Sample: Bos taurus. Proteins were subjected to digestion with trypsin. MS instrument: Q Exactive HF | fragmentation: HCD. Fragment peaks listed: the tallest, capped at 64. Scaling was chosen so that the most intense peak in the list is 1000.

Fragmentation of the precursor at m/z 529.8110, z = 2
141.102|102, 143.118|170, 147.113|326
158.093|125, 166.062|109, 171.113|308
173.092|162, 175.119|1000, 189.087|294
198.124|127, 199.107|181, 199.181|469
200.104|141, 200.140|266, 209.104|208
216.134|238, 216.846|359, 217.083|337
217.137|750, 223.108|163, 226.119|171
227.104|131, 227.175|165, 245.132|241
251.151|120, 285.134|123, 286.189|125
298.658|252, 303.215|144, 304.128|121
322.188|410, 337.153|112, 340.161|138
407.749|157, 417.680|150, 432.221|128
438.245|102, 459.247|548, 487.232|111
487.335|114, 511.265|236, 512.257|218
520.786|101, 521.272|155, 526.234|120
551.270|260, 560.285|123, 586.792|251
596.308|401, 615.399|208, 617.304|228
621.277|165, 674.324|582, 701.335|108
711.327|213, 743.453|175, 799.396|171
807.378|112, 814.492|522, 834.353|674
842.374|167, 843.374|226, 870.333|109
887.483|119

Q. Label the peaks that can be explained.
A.
175.119 y1
217.137 a2
814.492 y7
245.132 b2
615.399 y5
743.453 y6
407.749 y7++
303.215 y2
158.093 y1-NH3
286.189 y2-NH3
487.335 y4

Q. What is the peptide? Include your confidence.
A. MLAQQAIKR
Conf.: 0.99
Another precursor seems to contribute: LLC(cam)GGGAAADR [z=2] - b2 227.175, y4 432.221, y7 617.304, y8 674.324, y9 834.353